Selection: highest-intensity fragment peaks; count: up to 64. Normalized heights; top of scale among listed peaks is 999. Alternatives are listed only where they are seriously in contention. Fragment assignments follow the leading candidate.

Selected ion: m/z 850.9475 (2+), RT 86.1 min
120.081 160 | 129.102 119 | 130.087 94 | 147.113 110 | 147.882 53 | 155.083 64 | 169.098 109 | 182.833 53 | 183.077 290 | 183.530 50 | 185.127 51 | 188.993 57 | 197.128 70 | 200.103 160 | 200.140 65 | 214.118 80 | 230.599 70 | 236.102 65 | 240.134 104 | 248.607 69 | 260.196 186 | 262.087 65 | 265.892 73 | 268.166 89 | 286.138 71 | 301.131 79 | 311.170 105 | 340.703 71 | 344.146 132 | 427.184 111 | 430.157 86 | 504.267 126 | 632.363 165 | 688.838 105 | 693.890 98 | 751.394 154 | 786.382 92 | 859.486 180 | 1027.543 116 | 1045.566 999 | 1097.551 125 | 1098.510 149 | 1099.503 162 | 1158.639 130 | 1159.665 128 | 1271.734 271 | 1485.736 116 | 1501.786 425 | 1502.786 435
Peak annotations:
147.11,y1 +K
260.20,y2 +L
504.27,y4 +DE
632.36,y5 +K
859.49,y7 +NI
1045.57,y8 +W
1158.64,y9 +I
1271.73,y10 +L
693.89,y11^2 +D
1501.79,y12 +N(deam)
751.39,y12^2
200.10,b2 +AQ
430.16,b4 +N(deam)D
129.10,y1-18
130.09,y1-17
1027.54,y8-18
183.08,b2-17
301.13,int. WN
344.15,int. N(deam)DL
1502.79,y12 isotope
Proposed peptides:
#1 AQN(deam)DLIWNIKDELK | near certain
Modified residues: deamidation on N3
Calculated mass: 1699.8781 Da
Precursor error: +1.4 ppm
Share of listed intensity explained: 63%
Protein: Poly [ADP-ribose] polymerase 1 (PARP1, P09874)
Precursor neutral mass: 1699.880 Da
Residues the ladder does not order: A1-Q2, N8-I9, D11-E12

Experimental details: The biological material was derived from Homo sapiens. Digestion protease: trypsin. Peptides were fragmented with HCD.